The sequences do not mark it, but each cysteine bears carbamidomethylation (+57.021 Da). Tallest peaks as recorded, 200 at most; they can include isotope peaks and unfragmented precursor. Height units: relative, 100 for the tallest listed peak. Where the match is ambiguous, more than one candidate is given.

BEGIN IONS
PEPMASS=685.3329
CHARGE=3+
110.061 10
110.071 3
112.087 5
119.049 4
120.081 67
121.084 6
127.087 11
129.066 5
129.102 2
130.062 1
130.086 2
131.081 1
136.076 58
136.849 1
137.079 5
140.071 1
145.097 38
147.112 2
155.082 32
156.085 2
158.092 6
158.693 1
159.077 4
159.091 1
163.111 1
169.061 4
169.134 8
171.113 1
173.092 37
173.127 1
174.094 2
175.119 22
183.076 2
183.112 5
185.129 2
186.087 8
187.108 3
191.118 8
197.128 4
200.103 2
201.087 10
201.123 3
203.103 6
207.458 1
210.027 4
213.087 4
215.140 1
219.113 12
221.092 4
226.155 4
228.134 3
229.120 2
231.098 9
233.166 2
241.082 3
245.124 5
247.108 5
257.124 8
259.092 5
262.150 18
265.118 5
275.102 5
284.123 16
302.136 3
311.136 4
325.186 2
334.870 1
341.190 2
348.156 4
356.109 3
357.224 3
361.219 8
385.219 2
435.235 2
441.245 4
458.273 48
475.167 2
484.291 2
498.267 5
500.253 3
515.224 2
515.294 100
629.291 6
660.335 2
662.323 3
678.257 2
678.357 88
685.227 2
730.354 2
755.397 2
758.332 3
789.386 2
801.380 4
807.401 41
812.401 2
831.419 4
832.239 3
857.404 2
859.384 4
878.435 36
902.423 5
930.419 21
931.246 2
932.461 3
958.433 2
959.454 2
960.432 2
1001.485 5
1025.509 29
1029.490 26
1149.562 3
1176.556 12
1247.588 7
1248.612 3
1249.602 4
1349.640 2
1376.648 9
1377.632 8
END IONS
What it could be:
  ATEEDVREVFAEYGPVSR - 99%
Mods: none
Calculated mass: 2052.9752 Da
Error: +0.8 ppm
Backbone bonds with an ion: 14 of 17
Precursor neutral mass: 2052.977 Da
Peak assignments: imm. R-NH3 (112.09), imm. F (120.08), imm. F M+1 (121.08), imm. Y (136.08), imm. Y M+1 (137.08), a2 (145.10), b2-H2O (155.08), b2-H2O M+1 (156.09), y1-NH3 (158.09), internal PV-CO (169.13), b2 (173.09), b2 M+1 (174.09), y1 (175.12), internal AE-H2O (183.08), internal VS (187.11), internal FA-CO (191.12), internal PV (197.13), internal AE (201.09), internal EV-CO (201.12), internal TE-CO (203.10), internal TE-H2O (213.09), internal FA (219.11), internal YG (221.09), internal EV (229.12), internal TE (231.10), internal EE-H2O (241.08), y2-NH3 (245.12), internal EE (259.09), y2 (262.15), b3-H2O (284.12), b3 (302.14), internal FAE (348.16), y3 (361.22), internal VRE (385.22), y4-NH3 (441.25), y4 (458.27), internal TEED (475.17), internal VREV (484.29), y5-NH3 (498.27), y5 (515.29), y6 (678.36), y7-H2O (789.39), b7 (801.38), y7 (807.40), y14^2 (812.40), y8 (878.44), a8 (902.42), b8 (930.42), y16-H2O^2 (932.46), a9 (1001.49), y9 (1025.51), b9 (1029.49), b10 (1176.56), b11 (1247.59), b12 (1376.65)

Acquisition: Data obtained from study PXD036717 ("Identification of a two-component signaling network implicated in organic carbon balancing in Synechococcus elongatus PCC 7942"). The sample analysed here came from Synechococcus elongatus PCC 7942 = FACHB-805. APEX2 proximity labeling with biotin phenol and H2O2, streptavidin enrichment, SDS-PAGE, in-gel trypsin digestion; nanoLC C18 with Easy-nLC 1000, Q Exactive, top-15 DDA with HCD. Sample details: strain: PCC 7942; material: cells; genotype: sucrose export strain (CscB-SPS); extract: streptavidin-enriched biotinylated proteins; comparison: RpaA-APEX2 bait versus parent strain without fusion. Peptides were produced with trypsin as the protease. Source instrument: Q Exactive. The peak lists were processed by MaxQuant, which moves fragments of known charge to their 1+ m/z.